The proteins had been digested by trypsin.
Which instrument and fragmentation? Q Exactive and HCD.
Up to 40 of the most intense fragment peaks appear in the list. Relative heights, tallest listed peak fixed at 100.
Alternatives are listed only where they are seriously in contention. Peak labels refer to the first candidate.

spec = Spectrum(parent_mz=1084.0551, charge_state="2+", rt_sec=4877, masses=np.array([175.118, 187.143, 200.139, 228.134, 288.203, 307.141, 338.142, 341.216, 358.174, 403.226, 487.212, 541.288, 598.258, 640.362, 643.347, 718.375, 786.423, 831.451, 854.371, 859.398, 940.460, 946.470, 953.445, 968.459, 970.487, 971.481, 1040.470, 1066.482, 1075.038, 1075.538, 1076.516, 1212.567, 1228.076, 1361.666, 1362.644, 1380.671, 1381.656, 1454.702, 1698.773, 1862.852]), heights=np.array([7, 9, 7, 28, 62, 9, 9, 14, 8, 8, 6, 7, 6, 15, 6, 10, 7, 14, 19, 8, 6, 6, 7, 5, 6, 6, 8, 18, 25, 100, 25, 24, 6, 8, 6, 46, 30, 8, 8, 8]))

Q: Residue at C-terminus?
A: R (arginine).

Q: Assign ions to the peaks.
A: y1 +R 175.12; y2 +L 288.20; y3 +D 403.23; y6 +SID 718.38; y7 +I 831.45; y8 +D 946.47; y9 +E 1075.54; y10 +H 1212.57; y12 +EL 1454.70; y14 +ED 1698.77; y16²⁺ +IK 970.49; b2 +QV 228.13; b3 +I 341.22; b16²⁺ 940.46; b16-NH3 1862.85; a2 200.14; p-H2O²⁺ 1075.04

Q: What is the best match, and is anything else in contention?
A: QVIKEDELHEDISIDDLR
Posterior probability: 0.90

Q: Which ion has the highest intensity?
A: The ion y9 accounts for m/z 1075.538: the last 9 residues (EDISIDDLR), charge 1+.

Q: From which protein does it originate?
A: ADF-H domain-containing protein (NEMVEDRAFT_v1g174161, A7STG9), residues 41 to 58.

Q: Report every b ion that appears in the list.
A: b2, b3 and b16.